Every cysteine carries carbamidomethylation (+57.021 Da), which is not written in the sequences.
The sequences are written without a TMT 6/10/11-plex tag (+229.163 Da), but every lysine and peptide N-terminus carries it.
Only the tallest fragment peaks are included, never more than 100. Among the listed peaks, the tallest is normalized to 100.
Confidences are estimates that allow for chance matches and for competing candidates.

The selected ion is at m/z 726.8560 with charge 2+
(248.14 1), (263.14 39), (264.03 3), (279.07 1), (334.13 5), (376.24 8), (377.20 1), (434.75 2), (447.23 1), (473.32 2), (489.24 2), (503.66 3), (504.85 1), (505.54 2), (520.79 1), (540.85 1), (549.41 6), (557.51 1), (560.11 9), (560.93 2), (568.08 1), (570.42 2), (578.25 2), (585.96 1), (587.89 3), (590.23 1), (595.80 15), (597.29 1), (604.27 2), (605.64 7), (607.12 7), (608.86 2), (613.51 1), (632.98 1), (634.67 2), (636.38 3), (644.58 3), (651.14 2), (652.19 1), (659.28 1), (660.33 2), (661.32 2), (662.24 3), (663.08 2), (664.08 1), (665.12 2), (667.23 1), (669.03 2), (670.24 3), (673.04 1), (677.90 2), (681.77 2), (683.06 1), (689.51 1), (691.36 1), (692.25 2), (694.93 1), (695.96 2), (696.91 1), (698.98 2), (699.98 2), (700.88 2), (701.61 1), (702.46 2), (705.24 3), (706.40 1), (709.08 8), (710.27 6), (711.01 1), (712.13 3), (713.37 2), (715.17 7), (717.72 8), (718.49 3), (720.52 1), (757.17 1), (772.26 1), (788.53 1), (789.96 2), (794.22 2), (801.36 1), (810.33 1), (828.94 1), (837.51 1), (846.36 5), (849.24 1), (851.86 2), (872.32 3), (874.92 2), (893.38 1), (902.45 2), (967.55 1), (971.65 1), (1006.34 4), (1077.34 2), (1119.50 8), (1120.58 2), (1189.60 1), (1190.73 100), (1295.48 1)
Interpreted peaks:
- y_2 +PF, 263.14
- y_3 +A, 334.13
- b_3 +FDG, 549.41
- b_7, 1006.34
- b_8 +L, 1119.50
- b_9 +A, 1190.73
- b_8 iso1, 1120.58
Best candidate: FDGNPDMLAPF
Conf.: 0.99
Other candidates: nothing close
Calculated monoisotopic mass: 1451.6958 Da; Precursor mass error: +1.1 ppm; Matched intensity: 43%; Bond coverage: 4 of 10; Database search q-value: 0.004; Neutral mass: 1451.697 Da; Cleavage: one end was not made by the enzyme; Residues whose order the peaks leave open: F1-G3, N4-M7, P10-F11

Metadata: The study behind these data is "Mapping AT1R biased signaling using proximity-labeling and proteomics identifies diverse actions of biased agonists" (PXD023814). The specimen is from Homo sapiens. The sample: material: cells (streptavidin-enriched proximity-labeled proteins); genotype: doxycycline-inducible AT1R-APEX overexpression; extract: biotin-streptavidin enrichment; method: TMT multiplexed labeling, Orbitrap. enzyme=trypsin. For these spectra the fragmentation method was CID. MS2 resolution: low (0.5 m/z tolerance).